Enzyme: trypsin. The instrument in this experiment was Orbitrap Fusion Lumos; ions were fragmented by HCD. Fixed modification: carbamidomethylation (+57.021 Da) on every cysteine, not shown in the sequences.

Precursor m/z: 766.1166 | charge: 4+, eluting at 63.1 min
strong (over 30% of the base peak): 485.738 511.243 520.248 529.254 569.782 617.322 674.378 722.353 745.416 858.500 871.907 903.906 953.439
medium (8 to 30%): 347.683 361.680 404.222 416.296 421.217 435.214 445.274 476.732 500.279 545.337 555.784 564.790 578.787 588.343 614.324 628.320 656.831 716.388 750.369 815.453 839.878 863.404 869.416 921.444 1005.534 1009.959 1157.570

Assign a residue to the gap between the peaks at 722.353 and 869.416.
The spacing of 147.063 matches phenylalanine (F), whose residue mass is 147.068.

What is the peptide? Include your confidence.
- ALDREHFTSVVGADQDDAEM(+15.99)LAEELRK, 99%

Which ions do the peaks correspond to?
b6++ 361.680
y3 416.296
b7++ 435.214
b8-H2O++ 476.732
b8++ 485.738
b9-H2O++ 520.248
b9++ 529.254
y4 545.337
b10-H2O++ 569.782
b10++ 578.787
b11++ 628.320
b12++ 656.831
y5 674.378
b6 722.353
y6 745.416
y14++ 839.878
y7 858.500
b7 869.416
y16-CH4SO++ 871.907
y16++ 903.906
y17-CH4SO++ 921.444
y17++ 953.439
y8 1005.534

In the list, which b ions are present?
b6, b7, b8, b9, b10, b11 and b12.

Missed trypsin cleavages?
The missed-cleavage count is 2, with no cut after R4 and R26.